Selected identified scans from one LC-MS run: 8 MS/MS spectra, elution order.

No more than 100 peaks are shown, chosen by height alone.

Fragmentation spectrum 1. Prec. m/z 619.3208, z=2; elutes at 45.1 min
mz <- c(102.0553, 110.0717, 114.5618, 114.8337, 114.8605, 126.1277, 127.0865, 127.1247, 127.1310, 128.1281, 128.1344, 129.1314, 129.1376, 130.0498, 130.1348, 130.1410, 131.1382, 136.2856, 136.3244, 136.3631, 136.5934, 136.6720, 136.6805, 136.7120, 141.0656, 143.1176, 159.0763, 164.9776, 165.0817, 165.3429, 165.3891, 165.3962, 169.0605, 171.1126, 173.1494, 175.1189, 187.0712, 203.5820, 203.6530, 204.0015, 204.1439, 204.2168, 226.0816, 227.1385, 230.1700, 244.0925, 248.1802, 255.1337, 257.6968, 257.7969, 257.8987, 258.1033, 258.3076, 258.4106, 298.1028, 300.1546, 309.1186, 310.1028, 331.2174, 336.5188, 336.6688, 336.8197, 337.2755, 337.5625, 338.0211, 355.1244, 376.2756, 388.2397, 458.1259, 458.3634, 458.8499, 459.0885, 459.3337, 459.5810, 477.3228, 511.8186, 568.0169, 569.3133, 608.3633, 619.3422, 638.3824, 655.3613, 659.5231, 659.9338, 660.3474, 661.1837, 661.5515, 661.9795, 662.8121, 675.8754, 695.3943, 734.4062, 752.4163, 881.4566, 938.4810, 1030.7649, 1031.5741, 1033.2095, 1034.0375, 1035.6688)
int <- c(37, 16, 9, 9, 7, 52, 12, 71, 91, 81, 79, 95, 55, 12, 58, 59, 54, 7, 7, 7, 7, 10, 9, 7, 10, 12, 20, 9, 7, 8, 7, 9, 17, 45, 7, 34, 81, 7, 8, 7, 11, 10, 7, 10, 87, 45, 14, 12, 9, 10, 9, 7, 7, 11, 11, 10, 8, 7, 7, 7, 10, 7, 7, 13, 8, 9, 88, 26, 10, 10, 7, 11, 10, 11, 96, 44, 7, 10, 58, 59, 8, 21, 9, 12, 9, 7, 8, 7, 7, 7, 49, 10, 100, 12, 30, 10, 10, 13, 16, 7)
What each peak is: 376.2756: y1+, 477.3228: y2+, 608.3633: y3+, 695.3943: y4+, 752.4163: y5+, 881.4566: y6+, 938.4810: y7+, 171.1126: b2+, 300.1546: b3+, 734.4062: y5-H2O+, 143.1176: a2+, 226.0816: GEG-H2O internal, 244.0925: GEG internal, 102.0553: E immonium, 230.1700: cleaved tag, 126.1277: tag reporter, 127.1247: tag reporter, 127.1310: tag reporter, 128.1281: tag reporter, 128.1344: tag reporter, 129.1314: tag reporter, 129.1376: tag reporter, 130.1348: tag reporter, 130.1410: tag reporter, 131.1382: tag reporter
Candidate: LGEGEGSMTK(tmt)
How sure: fairly high
Calculated mass: 1236.6223 Da
Mass error: +3.8 ppm

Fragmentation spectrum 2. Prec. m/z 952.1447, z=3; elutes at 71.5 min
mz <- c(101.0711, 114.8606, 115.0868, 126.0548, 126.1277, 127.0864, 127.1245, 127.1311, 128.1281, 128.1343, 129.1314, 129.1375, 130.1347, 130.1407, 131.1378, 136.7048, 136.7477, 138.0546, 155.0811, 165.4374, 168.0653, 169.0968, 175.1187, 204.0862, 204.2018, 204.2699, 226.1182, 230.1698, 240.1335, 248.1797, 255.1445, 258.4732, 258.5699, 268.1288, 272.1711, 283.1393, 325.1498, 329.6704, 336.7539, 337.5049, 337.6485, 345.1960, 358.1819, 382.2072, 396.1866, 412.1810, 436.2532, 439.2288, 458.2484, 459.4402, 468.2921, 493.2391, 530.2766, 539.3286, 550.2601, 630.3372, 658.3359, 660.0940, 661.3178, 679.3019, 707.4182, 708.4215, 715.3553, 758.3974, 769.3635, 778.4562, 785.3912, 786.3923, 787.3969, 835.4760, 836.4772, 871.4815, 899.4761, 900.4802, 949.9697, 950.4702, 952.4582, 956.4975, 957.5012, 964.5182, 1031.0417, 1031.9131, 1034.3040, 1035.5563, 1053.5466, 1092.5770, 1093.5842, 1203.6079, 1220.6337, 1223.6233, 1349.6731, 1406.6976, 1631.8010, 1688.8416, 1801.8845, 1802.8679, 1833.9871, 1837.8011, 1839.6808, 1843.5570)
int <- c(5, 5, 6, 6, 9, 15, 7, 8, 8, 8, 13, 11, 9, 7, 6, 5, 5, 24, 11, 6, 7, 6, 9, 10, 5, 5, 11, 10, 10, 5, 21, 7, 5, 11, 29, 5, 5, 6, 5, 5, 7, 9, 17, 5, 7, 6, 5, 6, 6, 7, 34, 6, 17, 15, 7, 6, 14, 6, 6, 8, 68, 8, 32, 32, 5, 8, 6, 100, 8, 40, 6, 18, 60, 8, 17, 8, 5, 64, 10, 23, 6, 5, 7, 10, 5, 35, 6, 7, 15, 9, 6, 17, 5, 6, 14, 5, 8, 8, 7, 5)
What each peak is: 175.1187: y1+, 272.1711: y2+, 468.2921: y4+, 539.3286: y5+, 707.4182: y7+, 778.4562: y8+, 835.4760: y9+, 964.5182: y10+, 1035.5563: y11+, 1092.5770: y12+, 1220.6337: y13+, 1349.6731: y14+, 1406.6976: y15+, 1631.8010: y17+, 1688.8416: y18+, 1801.8845: y19+, 949.9697: y20++, 345.1960: b1+, 530.2766: b3+, 658.3359: b4+, 715.3553: b5+, 786.3923: b6+, 899.4761: b7+, 956.4975: b8+, 1053.5466: b9+, 1223.6233: b11+, 255.1445: y2-NH3+, 1203.6079: y13-NH3+, 769.3635: b6-NH3+, 630.3372: a4+, 758.3974: a6+, 871.4815: a7+, 127.0864: GP-CO internal, 155.0811: GP internal, 169.0968: AP internal, 226.1182: PQ internal, 240.1335: APA internal, 268.1288: GPP(ox) internal, 283.1393: GPQ internal, 325.1498: GPP(ox)G internal, 396.1866: P(ox)GPQ internal, 412.1810: PQGE internal, 436.2532: PAAPV internal, 493.2391: PP(ox)GPQ internal, 550.2601: PP(ox)GPQG internal, 101.0711: Q immonium, 230.1698: cleaved tag, 126.1277: tag reporter, 127.1245: tag reporter, 127.1311: tag reporter, 128.1281: tag reporter, 128.1343: tag reporter, 129.1314: tag reporter, 129.1375: tag reporter, 130.1347: tag reporter, 130.1407: tag reporter, 131.1378: tag reporter, 708.4215: y7+ iso1, 787.3969: b6+ iso1, 836.4772: y9+ iso1, 900.4802: b7+ iso1, 950.4702: y20++ iso1, 957.5012: b8+ iso1, 1093.5842: y12+ iso1
Candidate: (tmt)-DGQQGAIGPP(ox)GPQGEQGAEGAPAAPVPR
How sure: fairly high
Calculated mass: 2853.4208 Da
Mass error: -3.0 ppm

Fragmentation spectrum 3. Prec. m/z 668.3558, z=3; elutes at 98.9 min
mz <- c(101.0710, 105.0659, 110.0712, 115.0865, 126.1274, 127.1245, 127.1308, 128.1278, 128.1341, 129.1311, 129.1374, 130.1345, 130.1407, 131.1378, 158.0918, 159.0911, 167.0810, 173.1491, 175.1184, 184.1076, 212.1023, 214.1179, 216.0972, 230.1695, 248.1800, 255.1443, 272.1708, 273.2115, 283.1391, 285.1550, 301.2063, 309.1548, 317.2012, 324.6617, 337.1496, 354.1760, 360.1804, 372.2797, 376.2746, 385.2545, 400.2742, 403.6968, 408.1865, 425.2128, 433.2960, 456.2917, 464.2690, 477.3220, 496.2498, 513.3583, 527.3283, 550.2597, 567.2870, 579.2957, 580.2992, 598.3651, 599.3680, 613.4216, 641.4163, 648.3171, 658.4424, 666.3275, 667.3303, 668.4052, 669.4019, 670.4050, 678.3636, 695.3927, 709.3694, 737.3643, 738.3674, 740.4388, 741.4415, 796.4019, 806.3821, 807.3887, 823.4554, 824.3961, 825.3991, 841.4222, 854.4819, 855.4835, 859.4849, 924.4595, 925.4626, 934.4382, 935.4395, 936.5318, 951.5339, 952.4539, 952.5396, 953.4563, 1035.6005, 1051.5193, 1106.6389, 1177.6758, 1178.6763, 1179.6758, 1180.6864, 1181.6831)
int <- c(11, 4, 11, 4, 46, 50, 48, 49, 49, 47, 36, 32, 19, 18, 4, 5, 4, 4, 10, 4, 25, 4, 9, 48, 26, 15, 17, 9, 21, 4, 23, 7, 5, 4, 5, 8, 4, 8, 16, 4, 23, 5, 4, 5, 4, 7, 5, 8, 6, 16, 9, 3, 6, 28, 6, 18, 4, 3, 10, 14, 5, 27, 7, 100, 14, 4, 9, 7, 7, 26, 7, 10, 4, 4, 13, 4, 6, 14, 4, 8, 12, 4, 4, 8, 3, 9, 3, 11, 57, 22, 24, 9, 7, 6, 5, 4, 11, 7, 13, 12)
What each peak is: 175.1184: y1+, 272.1708: y2+, 385.2545: y3+, 456.2917: y4+, 527.3283: y5+, 598.3651: y6+, 740.4388: y8+, 854.4819: y9+, 951.5339: y10+, 317.2012: b1+, 464.2690: b2+, 579.2957: b3+, 666.3275: b4+, 737.3643: b5+, 824.3961: b6+, 952.4539: b7+, 1051.5193: b8+, 158.0918: y1-NH3+, 255.1443: y2-NH3+, 648.3171: b4-H2O+, 806.3821: b6-H2O+, 934.4382: b7-H2O+, 709.3694: a5+, 796.4019: a6+, 924.4595: a7+, 184.1076: PN-CO internal, 212.1023: PN internal, 214.1179: AAA internal, 216.0972: SQ internal, 283.1391: PNA internal, 285.1550: AAAA internal, 354.1760: PNAA internal, 425.2128: PNAAA internal, 496.2498: PNAAAA internal, 101.0710: Q immonium, 230.1695: cleaved tag, 126.1274: tag reporter, 127.1245: tag reporter, 127.1308: tag reporter, 128.1278: tag reporter, 128.1341: tag reporter, 129.1311: tag reporter, 129.1374: tag reporter, 130.1345: tag reporter, 130.1407: tag reporter, 131.1378: tag reporter, 580.2992: b3+ iso1, 599.3680: y6+ iso1, 667.3303: b4+ iso1, 738.3674: b5+ iso1, 741.4415: y8+ iso1, 807.3887: b6-H2O+ iso1, 825.3991: b6+ iso1, 855.4835: y9+ iso1, 925.4626: a7+ iso1, 935.4395: b7-H2O+ iso1, 952.5396: y10+ iso1, 953.4563: b7+ iso1
Candidate: (tmt)-SFDSASQVPNAAAAAIPR at M+1
How sure: high
Calculated mass: 2001.0482 Da

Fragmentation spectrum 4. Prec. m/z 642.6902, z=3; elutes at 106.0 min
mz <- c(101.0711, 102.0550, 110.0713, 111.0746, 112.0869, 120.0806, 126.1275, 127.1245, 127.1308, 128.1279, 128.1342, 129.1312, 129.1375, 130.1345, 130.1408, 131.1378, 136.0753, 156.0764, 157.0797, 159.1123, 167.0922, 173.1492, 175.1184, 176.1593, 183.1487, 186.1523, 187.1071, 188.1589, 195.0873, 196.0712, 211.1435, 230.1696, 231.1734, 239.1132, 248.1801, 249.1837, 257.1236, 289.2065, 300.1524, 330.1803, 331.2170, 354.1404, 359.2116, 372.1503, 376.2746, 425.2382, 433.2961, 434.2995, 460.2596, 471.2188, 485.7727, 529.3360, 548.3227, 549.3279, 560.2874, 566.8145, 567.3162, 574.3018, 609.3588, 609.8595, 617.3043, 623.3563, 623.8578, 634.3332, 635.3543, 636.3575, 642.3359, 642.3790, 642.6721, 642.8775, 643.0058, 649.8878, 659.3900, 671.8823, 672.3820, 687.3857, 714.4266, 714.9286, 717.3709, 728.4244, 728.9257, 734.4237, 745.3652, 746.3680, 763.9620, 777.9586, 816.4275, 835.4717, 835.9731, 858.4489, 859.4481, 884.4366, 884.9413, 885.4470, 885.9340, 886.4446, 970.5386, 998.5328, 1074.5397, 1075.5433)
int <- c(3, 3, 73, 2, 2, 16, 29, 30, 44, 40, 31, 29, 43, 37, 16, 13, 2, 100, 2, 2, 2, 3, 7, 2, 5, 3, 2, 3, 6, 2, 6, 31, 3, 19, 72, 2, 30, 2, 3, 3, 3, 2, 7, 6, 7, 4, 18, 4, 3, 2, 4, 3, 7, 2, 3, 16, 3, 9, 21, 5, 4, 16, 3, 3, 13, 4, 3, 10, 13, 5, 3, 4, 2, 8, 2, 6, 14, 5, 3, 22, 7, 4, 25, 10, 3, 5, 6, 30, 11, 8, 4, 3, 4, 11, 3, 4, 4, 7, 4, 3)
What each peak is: 376.2746: y1+, 433.2961: y2+, 548.3227: y3+, 635.3543: y4+, 734.4237: y5+, 560.2874: b3+, 617.3043: b4+, 745.3652: b5+, 858.4489: b6+, 1074.5397: b8-H2O+, 717.3709: a5+, 101.0711: Q immonium, 120.0806: F immonium, 230.1696: cleaved tag, 126.1275: tag reporter, 127.1245: tag reporter, 127.1308: tag reporter, 128.1279: tag reporter, 128.1342: tag reporter, 129.1312: tag reporter, 129.1375: tag reporter, 130.1345: tag reporter, 130.1408: tag reporter, 131.1378: tag reporter, 231.1734: cleaved tag iso1, 434.2995: y2+ iso1, 549.3279: y3+ iso1, 636.3575: y4+ iso1, 746.3680: b5+ iso1, 859.4481: b6+ iso1, 1075.5433: b8-H2O+ iso1
Candidate: (tmt)-DNTGQIFSVVSN(deam)GK(tmt) at M+1
How sure: fairly high
Calculated mass: 1924.0308 Da

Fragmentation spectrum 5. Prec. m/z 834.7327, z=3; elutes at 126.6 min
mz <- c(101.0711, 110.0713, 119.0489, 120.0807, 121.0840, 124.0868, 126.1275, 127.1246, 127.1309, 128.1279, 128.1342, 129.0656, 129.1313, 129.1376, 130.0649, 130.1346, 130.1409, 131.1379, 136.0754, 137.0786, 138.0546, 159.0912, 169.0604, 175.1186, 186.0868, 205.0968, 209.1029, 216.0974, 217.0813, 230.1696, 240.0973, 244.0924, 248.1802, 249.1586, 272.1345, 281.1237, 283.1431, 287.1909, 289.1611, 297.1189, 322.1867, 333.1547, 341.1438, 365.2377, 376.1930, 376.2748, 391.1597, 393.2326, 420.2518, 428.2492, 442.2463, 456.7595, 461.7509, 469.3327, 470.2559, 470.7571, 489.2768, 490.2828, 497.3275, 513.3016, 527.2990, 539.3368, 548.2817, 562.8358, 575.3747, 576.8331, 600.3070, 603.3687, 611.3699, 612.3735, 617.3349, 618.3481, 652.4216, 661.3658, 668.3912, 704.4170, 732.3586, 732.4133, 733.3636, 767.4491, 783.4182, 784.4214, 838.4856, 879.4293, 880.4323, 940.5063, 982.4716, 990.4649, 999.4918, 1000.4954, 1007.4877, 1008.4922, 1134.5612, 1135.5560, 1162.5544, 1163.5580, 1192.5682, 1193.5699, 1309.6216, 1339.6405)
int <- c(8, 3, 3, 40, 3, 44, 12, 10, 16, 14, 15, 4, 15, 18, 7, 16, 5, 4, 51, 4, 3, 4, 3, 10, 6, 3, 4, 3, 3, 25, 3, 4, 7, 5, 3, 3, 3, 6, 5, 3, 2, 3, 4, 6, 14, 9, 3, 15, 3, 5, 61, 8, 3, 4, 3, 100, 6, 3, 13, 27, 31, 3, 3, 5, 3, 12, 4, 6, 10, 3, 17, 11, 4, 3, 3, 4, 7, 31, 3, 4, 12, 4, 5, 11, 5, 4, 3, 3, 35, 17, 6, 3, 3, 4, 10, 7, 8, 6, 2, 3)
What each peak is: 175.1186: y1+, 289.1611: y2+, 376.1930: y3+, 489.2768: y4+, 617.3349: y5+, 732.3586: y6+, 879.4293: y7+, 1007.4877: y8+, 1135.5560: y9+, 1192.5682: y10+, 1339.6405: y11+, 287.1909: b1+, 497.3275: b3+, 611.3699: b4+, 668.3912: b5+, 783.4182: b6+, 999.4918: b8+, 1162.5544: b9+, 1309.6216: b10+, 272.1345: y2-NH3+, 600.3070: y5-NH3+, 990.4649: y8-NH3+, 982.4716: b8-NH3+, 469.3327: a3+, 1134.5612: a9+, 333.1547: FGQ internal, 391.1597: QFD internal, 101.0711: Q immonium, 120.0807: F immonium, 136.0754: Y immonium, 230.1696: cleaved tag, 126.1275: tag reporter, 127.1246: tag reporter, 127.1309: tag reporter, 128.1279: tag reporter, 128.1342: tag reporter, 129.1313: tag reporter, 129.1376: tag reporter, 130.1346: tag reporter, 130.1409: tag reporter, 131.1379: tag reporter, 121.0840: F immonium iso1, 137.0786: Y immonium iso1, 490.2828: y4+ iso1, 612.3735: b4+ iso1, 733.3636: y6+ iso1, 784.4214: b6+ iso1, 880.4323: y7+ iso1, 1000.4954: b8+ iso1, 1008.4922: y8+ iso1, 1163.5580: b9+ iso1, 1193.5699: y10+ iso1
Candidate: (tmt)-GPLNGDTDYFGQQFDQLSNR at M+1
How sure: high
Calculated mass: 2500.1822 Da

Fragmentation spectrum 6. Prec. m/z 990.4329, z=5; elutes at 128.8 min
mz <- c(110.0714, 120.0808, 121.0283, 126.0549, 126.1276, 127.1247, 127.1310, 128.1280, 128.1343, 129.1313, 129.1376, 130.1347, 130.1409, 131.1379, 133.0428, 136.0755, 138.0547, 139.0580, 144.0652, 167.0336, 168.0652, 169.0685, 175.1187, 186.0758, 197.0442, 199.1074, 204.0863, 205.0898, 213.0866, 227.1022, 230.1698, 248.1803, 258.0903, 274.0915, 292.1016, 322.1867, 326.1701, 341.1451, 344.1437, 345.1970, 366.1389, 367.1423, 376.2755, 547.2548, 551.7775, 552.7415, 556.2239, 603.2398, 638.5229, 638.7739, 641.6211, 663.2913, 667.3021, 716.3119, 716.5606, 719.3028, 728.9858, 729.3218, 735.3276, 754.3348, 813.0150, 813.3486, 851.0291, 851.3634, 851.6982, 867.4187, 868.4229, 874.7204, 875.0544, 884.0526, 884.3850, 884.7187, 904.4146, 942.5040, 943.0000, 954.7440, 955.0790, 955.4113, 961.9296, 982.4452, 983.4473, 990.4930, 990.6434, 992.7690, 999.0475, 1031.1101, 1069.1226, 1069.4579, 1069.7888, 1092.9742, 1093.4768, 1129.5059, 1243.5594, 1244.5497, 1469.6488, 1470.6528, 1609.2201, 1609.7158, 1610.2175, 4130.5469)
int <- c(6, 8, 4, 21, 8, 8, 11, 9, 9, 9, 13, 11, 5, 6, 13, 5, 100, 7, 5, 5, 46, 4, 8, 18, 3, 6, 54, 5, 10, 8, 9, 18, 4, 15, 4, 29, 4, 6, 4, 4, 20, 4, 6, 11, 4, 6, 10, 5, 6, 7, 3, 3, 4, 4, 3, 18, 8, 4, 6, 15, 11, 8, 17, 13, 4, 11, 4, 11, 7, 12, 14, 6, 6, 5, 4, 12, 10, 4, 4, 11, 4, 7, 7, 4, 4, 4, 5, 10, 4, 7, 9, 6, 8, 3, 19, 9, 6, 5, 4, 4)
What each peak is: 175.1187: y1+, 322.1867: y2+, 667.3021: y5+, 754.3348: y6+, 867.4187: y7+, 982.4452: y8+, 1129.5059: y9+, 1243.5594: y10+, 1469.6488: y12+, 735.3276: y12++, 345.1970: b1+, 547.2548: b3+, 719.3028: b5+, 552.7415: b9++, 904.4146: b13++, 961.9296: b14++, 641.6211: b14+++, 1092.9742: b16++, 728.9858: b16+++, 813.0150: b18+++, 851.0291: b19+++, 884.0526: b20+++, 954.7440: b22+++, 1069.1226: b25+++, 326.1701: PDI internal, 341.1451: PEN internal, 344.1437: DID internal, 556.2239: PDIDD internal, 603.2398: PENFD internal, 110.0714: H immonium, 120.0808: F immonium, 133.0428: C(cam) immonium, 230.1698: cleaved tag, 126.1276: tag reporter, 127.1247: tag reporter, 127.1310: tag reporter, 128.1280: tag reporter, 128.1343: tag reporter, 129.1313: tag reporter, 129.1376: tag reporter, 130.1347: tag reporter, 130.1409: tag reporter, 131.1379: tag reporter, 729.3218: b16+++ iso1, 813.3486: b18+++ iso1, 851.3634: b19+++ iso1, 851.6982: b19+++ iso2, 868.4229: y7+ iso1, 884.3850: b20+++ iso1, 884.7187: b20+++ iso2, 955.0790: b22+++ iso1, 955.4113: b22+++ iso2, 983.4473: y8+ iso1, 1069.4579: b25+++ iso1, 1069.7888: b25+++ iso2, 1093.4768: b16++ iso1, 1470.6528: y12+ iso1
Candidate: (tmt)-DSDGDGRGDAC(cam)K(tmt)DDFDHDNVPDIDDIC(cam)PENFDISETDFR at M+1
How sure: fairly high
Calculated mass: 4946.1197 Da

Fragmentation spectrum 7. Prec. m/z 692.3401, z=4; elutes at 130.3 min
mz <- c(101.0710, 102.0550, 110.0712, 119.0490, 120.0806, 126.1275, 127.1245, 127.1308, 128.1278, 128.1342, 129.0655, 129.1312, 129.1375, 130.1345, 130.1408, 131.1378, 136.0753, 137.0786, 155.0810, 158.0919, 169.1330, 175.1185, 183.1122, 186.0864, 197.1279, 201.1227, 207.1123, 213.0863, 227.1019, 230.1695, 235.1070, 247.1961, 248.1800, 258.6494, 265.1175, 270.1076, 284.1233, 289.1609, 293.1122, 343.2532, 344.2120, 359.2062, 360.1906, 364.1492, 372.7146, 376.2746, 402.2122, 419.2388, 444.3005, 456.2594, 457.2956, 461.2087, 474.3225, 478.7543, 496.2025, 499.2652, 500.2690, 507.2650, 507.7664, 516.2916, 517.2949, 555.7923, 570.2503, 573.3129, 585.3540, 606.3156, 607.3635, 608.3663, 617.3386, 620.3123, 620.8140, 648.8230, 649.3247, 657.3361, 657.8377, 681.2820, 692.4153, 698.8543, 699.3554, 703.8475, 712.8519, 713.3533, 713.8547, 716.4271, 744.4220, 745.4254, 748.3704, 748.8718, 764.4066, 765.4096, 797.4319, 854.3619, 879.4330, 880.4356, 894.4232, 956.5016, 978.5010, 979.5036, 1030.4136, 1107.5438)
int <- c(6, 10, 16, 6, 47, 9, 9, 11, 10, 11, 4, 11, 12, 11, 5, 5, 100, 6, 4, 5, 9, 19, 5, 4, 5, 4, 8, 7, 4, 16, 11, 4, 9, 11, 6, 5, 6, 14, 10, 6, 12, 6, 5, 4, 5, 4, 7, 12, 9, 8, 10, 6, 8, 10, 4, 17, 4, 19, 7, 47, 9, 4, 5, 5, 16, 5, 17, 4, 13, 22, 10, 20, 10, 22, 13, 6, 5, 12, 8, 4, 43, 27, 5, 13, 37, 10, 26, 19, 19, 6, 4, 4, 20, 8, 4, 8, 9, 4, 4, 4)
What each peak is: 175.1185: y1+, 419.2388: y3+, 516.2916: y4+, 258.6494: y4++, 617.3386: y5+, 764.4066: y6+, 879.4330: y7+, 978.5010: y8+, 1107.5438: y9+, 343.2532: b1+, 444.3005: b2+, 607.3635: b3+, 744.4220: b4+, 372.7146: b4++, 956.5016: b6+, 478.7543: b6++, 507.2650: b7++, 555.7923: b8++, 620.3123: b9++, 648.8230: b10++, 712.8519: b11++, 748.3704: b12++, 894.4232: b14++, 158.0919: y1-NH3+, 402.2122: y3-NH3+, 499.2652: y4-NH3+, 703.8475: b11-H2O++, 716.4271: a4+, 155.0810: GP internal, 186.0864: GQ internal, 207.1123: AY-CO internal, 213.0863: PD internal, 227.1019: PE internal, 235.1070: AY internal, 265.1175: TY internal, 270.1076: PDG internal, 284.1233: GPE internal, 293.1122: YE internal, 364.1492: AYE internal, 496.2025: PDGPE internal, 101.0710: Q immonium, 102.0550: E immonium, 110.0712: H immonium, 120.0806: F immonium, 136.0753: Y immonium, 230.1695: cleaved tag, 126.1275: tag reporter, 127.1245: tag reporter, 127.1308: tag reporter, 128.1278: tag reporter, 128.1342: tag reporter, 129.1312: tag reporter, 129.1375: tag reporter, 130.1345: tag reporter, 130.1408: tag reporter, 131.1378: tag reporter, 137.0786: Y immonium iso1, 500.2690: y4-NH3+ iso1, 507.7664: b7++ iso1, 517.2949: y4+ iso1, 608.3663: b3+ iso1, 620.8140: b9++ iso1, 649.3247: b10++ iso1, 713.3533: b11++ iso1, 713.8547: b11++ iso2, 745.4254: b4+ iso1, 748.8718: b12++ iso1, 765.4096: y6+ iso1, 880.4356: y7+ iso1, 979.5036: y8+ iso1
Candidate: (tmt)-ITYHPDGPEGQAYEVDFTPPFR at M+1
How sure: high
Calculated mass: 2764.3336 Da

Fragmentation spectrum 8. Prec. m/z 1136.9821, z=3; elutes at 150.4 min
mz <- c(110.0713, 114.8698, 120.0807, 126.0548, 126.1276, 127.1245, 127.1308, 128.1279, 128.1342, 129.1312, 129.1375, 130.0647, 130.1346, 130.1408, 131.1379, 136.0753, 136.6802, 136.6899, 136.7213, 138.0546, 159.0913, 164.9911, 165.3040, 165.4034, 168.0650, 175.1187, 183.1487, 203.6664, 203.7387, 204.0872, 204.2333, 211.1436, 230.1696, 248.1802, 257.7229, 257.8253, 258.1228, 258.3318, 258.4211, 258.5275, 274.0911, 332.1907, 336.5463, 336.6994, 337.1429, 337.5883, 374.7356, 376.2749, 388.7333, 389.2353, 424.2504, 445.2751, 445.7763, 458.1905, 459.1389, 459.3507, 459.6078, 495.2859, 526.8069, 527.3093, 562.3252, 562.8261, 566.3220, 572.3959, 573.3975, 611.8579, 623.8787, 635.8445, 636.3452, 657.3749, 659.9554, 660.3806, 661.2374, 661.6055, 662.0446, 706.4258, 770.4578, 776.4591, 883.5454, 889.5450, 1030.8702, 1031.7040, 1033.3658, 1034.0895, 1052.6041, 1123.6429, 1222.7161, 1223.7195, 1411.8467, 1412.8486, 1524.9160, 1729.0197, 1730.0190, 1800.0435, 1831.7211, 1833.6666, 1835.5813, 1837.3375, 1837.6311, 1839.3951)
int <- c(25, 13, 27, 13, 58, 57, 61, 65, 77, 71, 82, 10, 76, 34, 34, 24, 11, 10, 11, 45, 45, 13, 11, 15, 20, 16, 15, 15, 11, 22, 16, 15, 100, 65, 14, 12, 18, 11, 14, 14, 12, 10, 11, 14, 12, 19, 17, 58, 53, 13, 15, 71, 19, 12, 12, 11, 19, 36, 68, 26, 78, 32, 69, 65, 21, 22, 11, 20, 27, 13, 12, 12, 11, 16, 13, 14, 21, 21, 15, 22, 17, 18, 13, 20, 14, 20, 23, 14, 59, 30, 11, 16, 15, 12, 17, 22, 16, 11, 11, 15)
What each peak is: 376.2749: y1+, 1411.8467: y10+, 706.4258: y10++, 1524.9160: y11+, 1729.0197: y13+, 1800.0435: y14+, 424.2504: b2+, 495.2859: b3+, 566.3220: b4+, 332.1907: b5++, 776.4591: b6+, 388.7333: b6++, 889.5450: b7+, 445.2751: b7++, 1052.6041: b8+, 526.8069: b8++, 1123.6429: b9+, 562.3252: b9++, 1222.7161: b10+, 611.8579: b10++, 110.0713: H immonium, 120.0807: F immonium, 136.0753: Y immonium, 159.0913: W immonium, 230.1696: cleaved tag, 126.1276: tag reporter, 127.1245: tag reporter, 127.1308: tag reporter, 128.1279: tag reporter, 128.1342: tag reporter, 129.1312: tag reporter, 129.1375: tag reporter, 130.1346: tag reporter, 130.1408: tag reporter, 131.1379: tag reporter, 389.2353: b6++ iso1, 445.7763: b7++ iso1, 527.3093: b8++ iso1, 562.8261: b9++ iso1, 1223.7195: b10+ iso1, 1412.8486: y10+ iso1, 1730.0190: y13+ iso1
Candidate: (tmt)-GHAAPILYAVWAEAGFLPEAELLNLRK(tmt) at M+1
How sure: high
Calculated mass: 3406.9171 Da

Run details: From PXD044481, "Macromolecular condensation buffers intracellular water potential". The material is from Mus musculus. The sample: material: primary lung fibroblasts; tmt channels: control, hypoosmotic, hyperosmotic, low temperature, high temperature (duplicates) mixed in one run. Proteolysis: trypsin. Spectra were acquired by HCD fragmentation; the instrument was Q Exactive.